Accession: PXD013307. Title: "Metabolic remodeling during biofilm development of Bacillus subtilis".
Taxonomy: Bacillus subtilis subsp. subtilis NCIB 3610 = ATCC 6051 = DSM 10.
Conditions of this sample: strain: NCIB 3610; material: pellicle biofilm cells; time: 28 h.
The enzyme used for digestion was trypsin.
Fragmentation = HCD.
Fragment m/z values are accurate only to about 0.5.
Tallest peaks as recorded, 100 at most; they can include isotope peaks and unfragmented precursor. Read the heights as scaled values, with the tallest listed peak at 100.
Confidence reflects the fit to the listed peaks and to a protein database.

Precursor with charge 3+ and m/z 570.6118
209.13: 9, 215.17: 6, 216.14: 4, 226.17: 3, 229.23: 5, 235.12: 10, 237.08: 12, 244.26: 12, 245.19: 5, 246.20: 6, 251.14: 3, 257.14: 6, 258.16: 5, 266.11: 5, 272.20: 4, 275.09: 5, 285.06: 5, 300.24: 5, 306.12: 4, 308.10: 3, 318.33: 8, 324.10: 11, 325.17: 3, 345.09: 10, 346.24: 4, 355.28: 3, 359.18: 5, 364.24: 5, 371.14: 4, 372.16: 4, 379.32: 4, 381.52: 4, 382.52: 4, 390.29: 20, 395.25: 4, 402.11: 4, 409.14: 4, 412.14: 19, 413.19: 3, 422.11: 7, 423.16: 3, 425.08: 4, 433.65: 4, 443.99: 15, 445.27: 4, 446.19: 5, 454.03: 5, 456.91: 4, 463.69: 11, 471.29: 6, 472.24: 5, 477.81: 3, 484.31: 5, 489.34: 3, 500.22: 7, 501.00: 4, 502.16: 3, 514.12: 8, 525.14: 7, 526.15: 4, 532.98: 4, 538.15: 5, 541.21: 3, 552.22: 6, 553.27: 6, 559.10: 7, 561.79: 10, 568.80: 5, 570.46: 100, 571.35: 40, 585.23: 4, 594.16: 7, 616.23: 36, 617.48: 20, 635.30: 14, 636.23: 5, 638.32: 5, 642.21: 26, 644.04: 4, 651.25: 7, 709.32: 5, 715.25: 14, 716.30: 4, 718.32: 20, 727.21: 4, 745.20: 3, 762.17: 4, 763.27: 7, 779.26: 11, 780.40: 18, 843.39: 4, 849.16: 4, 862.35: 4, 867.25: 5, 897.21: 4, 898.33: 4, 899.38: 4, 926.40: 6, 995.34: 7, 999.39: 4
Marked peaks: y2 +AR at 246.20; y3 +V at 345.09; y4 +V at 443.99; y6 +GD at 616.23; y7 +V at 715.25; y8 +Q at 843.39; b2 +HV at 237.08; b6 at 594.16; b7 +G at 651.25; b8 +E at 780.40; b9 +S at 867.25; b10 +Q at 995.34; a3 at 266.11; y7 13C at 716.30
Match: HVGQGDGESQVGDVVAR - 0.99
Theoretical neutral mass: 1708.8129 Da
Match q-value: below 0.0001
Species: Bacillus subtilis
Observed mass: 1708.814 Da